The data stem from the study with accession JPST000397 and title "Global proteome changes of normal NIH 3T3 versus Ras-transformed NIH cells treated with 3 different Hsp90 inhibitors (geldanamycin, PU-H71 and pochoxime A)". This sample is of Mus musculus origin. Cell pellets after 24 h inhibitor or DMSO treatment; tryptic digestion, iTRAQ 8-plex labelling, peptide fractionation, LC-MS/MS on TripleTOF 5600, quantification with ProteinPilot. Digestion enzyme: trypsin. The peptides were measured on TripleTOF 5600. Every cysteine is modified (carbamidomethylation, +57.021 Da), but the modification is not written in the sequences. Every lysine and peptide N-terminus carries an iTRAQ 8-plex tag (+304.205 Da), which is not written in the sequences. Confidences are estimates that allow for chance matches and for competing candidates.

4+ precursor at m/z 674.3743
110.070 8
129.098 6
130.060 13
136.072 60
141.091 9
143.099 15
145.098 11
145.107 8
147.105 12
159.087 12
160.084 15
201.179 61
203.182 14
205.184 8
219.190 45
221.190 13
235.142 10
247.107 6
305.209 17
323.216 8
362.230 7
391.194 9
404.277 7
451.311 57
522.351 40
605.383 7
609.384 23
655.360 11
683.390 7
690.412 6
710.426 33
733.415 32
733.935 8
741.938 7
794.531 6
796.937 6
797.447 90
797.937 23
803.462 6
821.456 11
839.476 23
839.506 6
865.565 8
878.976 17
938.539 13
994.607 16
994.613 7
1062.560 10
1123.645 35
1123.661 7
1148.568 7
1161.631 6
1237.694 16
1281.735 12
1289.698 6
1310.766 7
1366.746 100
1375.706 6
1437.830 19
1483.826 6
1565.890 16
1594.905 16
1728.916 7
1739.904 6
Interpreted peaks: y1 = 451.311, y2 = 522.351, y3 = 609.384, y4 = 710.426, y5 = 839.476, y6 = 938.539, b1 = 362.230, b2 = 794.531, b3 = 865.565, b4 = 994.613, b5 = 1123.661, b6^2 = 655.360, b7 = 1366.746, b8^2 = 733.415, b9^2 = 797.447, b10^2 = 878.976, y5-H2O = 821.456, b10-NH3 = 1739.904, int(VQY) = 391.194, cleaved tag = 305.209
Peptide call: GKAEEWGVQYVETSAK, confident, 99%
Modified residues: only the fixed ones
Chemical formula: C100[13C]21H192N29[15N]3O36
Error: -4.1 ppm
Matched intensity: 46%
Cleavages seen: 15 of 15
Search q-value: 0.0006